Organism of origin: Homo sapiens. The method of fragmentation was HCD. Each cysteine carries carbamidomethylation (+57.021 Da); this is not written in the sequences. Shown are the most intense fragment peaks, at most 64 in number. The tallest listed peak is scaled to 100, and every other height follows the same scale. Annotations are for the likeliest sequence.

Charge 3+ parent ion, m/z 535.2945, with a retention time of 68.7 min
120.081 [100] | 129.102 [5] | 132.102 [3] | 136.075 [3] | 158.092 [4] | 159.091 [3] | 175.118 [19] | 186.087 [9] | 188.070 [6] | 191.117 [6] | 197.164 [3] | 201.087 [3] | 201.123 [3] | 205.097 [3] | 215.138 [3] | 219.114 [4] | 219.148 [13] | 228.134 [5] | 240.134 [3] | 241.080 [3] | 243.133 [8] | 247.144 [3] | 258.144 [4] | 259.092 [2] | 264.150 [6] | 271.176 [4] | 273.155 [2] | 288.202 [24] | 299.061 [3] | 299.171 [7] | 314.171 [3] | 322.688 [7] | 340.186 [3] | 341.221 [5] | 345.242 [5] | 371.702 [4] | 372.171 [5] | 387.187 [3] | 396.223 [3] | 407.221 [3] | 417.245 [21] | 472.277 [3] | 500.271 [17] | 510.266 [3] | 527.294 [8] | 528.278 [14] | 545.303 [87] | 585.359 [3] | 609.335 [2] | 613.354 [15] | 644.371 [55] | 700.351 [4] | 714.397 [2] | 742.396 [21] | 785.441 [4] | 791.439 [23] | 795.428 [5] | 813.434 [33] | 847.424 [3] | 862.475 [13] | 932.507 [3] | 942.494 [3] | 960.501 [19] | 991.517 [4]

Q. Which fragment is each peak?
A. y1 175.12, y2 288.20, y3 417.25, y4 545.30, y4(2+) 273.16, y5 644.37, y5(2+) 322.69, y6 791.44, y6(2+) 396.22, y7 862.48, y8 991.52, b2 258.14, b3 387.19, b4 500.27, b5 613.35, b6 742.40, b6(2+) 371.70, b7 813.43, b7(2+) 407.22, b8 960.50, y1-NH3 158.09, y2-NH3 271.18, y4-H2O 527.29, y4-NH3 528.28, y4-H2O(2+) 264.15, b2-H2O 240.13, b7-H2O 795.43, b8-H2O 942.49, a4 472.28, a5 585.36, a6 714.40, a7 785.44, a8 932.51, int. AF-CO 191.12, int. EA 201.09, int. EI-CO 215.14, int. AF 219.11, int. FV-CO 219.15, int. VQ 228.13, int. EE-H2O 241.08, int. EI 243.13, int. FV 247.14, int. EE 259.09, int. IEA 314.17, imm. F 120.08

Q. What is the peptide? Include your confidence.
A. KEEIIEAFVQELR
Probability correct: 99%
Lower-ranked matches: none in contention